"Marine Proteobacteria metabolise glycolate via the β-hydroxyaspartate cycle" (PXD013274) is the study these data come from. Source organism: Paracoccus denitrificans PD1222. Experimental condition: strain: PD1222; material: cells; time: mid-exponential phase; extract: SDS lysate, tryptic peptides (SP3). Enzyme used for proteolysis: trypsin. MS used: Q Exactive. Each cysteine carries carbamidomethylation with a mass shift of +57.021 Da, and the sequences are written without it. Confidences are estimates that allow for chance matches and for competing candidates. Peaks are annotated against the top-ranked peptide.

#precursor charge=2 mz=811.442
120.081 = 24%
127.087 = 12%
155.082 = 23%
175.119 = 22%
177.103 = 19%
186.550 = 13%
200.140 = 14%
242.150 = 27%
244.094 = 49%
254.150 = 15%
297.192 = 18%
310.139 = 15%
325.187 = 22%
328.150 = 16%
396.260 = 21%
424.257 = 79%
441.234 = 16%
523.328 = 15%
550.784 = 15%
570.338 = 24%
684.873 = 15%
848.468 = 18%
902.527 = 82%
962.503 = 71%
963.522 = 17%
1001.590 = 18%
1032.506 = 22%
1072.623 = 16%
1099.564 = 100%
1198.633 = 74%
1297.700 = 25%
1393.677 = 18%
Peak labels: 175.119 [y1 +R] | 848.468 [y7] | 962.503 [y8 +N] | 1099.564 [y9 +H] | 1198.633 [y10 +V] | 1297.700 [y11 +V] | 684.873 [y12^2 +A] | 155.082 [b2 +GP] | 254.150 [b3 +V] | 325.187 [b4 +A] | 424.257 [b5 +V] | 523.328 [b6 +V] | 127.087 [a2] | 297.192 [a4] | 396.260 [a5] | 244.094 [internal EN] | 120.081 [immonium F]
Shortlist:
#1 GPVAVVHNGIIENFR (0.99)
Modifications: none; Chemical formula: C73H116N22O20; Cleavages seen: 8 of 14; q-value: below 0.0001; Measured neutral mass: 1620.869 Da; Stretches of unproven order: G1-P2, G9-F14